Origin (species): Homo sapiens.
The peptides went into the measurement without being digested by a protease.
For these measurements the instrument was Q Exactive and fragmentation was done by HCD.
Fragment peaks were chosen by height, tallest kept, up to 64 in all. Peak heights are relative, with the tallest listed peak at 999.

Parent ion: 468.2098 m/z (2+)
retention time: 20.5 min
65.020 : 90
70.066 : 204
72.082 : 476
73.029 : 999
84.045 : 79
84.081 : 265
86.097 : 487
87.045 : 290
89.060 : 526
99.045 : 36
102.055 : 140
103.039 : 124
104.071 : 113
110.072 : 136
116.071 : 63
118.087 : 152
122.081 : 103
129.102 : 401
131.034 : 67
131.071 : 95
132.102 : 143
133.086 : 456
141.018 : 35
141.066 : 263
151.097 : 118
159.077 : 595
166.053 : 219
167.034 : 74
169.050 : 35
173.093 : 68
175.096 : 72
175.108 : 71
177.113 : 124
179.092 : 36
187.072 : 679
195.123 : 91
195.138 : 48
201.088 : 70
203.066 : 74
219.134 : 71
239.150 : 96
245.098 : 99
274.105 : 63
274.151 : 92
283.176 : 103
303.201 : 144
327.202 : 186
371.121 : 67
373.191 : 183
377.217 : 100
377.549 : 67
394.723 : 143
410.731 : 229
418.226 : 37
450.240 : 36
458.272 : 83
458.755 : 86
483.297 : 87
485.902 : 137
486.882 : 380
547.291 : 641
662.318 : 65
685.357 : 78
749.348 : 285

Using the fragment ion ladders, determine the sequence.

The 2+ precursor at m/z 468.2098 corresponds to a neutral mass of 934.405 Da.

Starting from water plus a proton (19.018), the y series reads from the C-terminus:
y1 118.087: +99.069 = V
y2 175.108: +57.021 = G
y3 303.201: +128.093 = K
y4 450.240: +147.039 = M(+15.99)
y5 547.291: +97.051 = P
y6 662.318: +115.027 = D
y7 749.348: +87.030 = S
The whole peptide (MH+) lies 186.06 above the last y ion, matching a gap consistent with W, or A + D, or E + G

b-ion series, N-terminus onward, starting at 1.007 (a proton):
b? 187.072: +186.065 = a gap consistent with W, or A + D, or E + G
b? 274.105: +87.033 = S

Combined: [186.065]SDPM[Oxidation]KGV. These steps give only the mass of each gap.

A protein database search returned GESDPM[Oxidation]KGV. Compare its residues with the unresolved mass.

The gap of 186.065 is GE, calculated 186.064.
The peptide's calculated mass is 934.407 Da.

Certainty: 0.99
Labelled peaks: y1+ at 118.087, y2+ at 175.108, y3+ at 303.201, y4+ at 450.240, y5+ at 547.291, y5++ at 274.151, y6+ at 662.318, y7+ at 749.348, b2+ at 187.072, b3+ at 274.105, y5-CH4SO+ at 483.297, y7-CH4SO+ at 685.357, b4-H2O+ at 371.121, a2+ at 159.077, PM[Oxidation]K internal at 373.191, immonium P at 70.066, immonium V at 72.082, immonium E-H2O at 84.045, immonium K-NH3 at 84.081, immonium E at 102.055